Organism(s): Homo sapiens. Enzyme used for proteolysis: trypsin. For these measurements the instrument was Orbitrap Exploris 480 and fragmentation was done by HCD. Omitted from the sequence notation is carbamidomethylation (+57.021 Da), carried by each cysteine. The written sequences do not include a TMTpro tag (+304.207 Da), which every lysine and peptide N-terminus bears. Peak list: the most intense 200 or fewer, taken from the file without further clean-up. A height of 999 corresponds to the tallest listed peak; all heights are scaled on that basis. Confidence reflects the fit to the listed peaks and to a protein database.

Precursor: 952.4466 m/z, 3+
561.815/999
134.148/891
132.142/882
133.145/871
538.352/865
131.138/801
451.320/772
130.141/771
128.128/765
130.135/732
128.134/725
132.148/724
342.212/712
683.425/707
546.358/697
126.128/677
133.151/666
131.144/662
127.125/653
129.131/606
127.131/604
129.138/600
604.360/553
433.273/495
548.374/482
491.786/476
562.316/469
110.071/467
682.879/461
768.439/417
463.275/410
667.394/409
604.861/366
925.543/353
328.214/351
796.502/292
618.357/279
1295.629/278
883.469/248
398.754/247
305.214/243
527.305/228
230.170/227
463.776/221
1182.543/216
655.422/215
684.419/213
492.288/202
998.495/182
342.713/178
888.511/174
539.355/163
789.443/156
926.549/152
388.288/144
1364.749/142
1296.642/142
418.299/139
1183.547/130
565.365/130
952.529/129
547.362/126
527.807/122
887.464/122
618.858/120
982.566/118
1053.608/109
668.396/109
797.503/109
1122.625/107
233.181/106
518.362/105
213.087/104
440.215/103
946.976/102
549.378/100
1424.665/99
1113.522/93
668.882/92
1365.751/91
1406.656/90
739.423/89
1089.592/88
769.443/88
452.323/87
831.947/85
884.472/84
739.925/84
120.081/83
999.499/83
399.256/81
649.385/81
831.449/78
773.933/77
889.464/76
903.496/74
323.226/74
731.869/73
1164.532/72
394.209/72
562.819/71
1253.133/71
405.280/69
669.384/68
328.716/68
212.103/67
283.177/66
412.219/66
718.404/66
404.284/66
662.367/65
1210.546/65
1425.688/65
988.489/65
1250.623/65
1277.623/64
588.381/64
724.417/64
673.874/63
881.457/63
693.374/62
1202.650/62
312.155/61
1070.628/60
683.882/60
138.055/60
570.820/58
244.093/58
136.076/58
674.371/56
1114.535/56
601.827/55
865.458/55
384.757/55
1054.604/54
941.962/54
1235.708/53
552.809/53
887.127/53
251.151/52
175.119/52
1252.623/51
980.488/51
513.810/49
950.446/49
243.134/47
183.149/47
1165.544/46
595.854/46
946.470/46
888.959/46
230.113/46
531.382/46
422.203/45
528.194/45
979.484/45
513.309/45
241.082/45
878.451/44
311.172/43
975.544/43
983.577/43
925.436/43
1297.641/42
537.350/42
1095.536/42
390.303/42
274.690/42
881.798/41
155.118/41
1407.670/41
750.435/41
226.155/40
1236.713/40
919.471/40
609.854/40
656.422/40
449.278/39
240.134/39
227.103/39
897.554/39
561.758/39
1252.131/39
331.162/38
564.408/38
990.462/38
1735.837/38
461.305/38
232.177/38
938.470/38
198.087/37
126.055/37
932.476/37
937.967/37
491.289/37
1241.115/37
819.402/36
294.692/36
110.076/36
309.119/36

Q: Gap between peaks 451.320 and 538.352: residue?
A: The gap comes to 87.032. The residue that fits is serine (S), residue mass 87.032.

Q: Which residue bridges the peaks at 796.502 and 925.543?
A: The separation is 129.041, consistent with glutamate (E) at residue mass 129.043.

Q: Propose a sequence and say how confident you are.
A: QLHLEGAS(ph)LELS(ph)DDDTESK
Match probability: 0.99

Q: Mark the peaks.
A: imm H = 110.07, reporter = 126.13, reporter = 127.13, reporter = 127.13, reporter = 128.13, reporter = 128.13, reporter = 129.13, reporter = 129.14, reporter = 130.14, reporter = 130.14, reporter = 131.14, reporter = 131.14, reporter = 132.14, reporter = 132.15, reporter = 133.15, reporter = 133.15, reporter = 134.15, internal-LE = 243.13, internal-LH = 251.15, cleaved tag = 305.21, b3(2+) = 342.21, b3(2+) iso1 = 342.71, b4(2+) = 398.75, b4(2+) iso1 = 399.26, a1 = 405.28, b1 = 433.27, y1 = 451.32, y1 iso1 = 452.32, b5(2+) = 463.28, b5(2+) iso1 = 463.78, b6(2+) = 491.79, b6(2+) iso1 = 492.29, a2 = 518.36, b7(2+) = 527.31, b7(2+) iso1 = 527.81, y2 = 538.35, y2 iso1 = 539.36, b2 = 546.36, b2 iso1 = 547.36, b8-98(2+) = 561.82, b8-98(2+) iso1 = 562.32, b8-98(2+) iso2 = 562.82, b9-98(2+) = 618.36, b9-98(2+) iso1 = 618.86, y3-18 = 649.39, a3 = 655.42, a3 iso1 = 656.42, y3 = 667.39, y3 iso1 = 668.40, b10-98(2+) = 682.88, b10(2+) = 731.87, b11-98(2+) = 739.42, b11-98(2+) iso1 = 739.93, y4-18 = 750.44, y4 = 768.44, y4 iso1 = 769.44, b4 = 796.50, b4 iso1 = 797.50, y5-18 = 865.46, y5 = 883.47, y5 iso1 = 884.47, a5 = 897.55, b5 = 925.54, b5 iso1 = 926.55, y6-18 = 980.49, b6 = 982.57, b6 iso1 = 983.58, y6 = 998.50, y6 iso1 = 999.50, b7 = 1053.61, b7 iso1 = 1054.60, y7 = 1113.52, y7 iso1 = 1114.54, b8-98 = 1122.63, y8-98 = 1182.54, y8-98 iso1 = 1183.55, b9-98 = 1235.71, b9-98 iso1 = 1236.71, y9-98 = 1295.63, y9-98 iso1 = 1296.64, y9-98 iso2 = 1297.64, b10-98 = 1364.75, b10-98 iso1 = 1365.75, y10-98 = 1424.67

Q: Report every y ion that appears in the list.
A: y1, y2, y3, y4, y5, y6 and y7.

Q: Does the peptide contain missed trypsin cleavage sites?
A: There are none.

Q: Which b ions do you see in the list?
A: b1, b2, b3, b4, b5, b6, b7 and b10.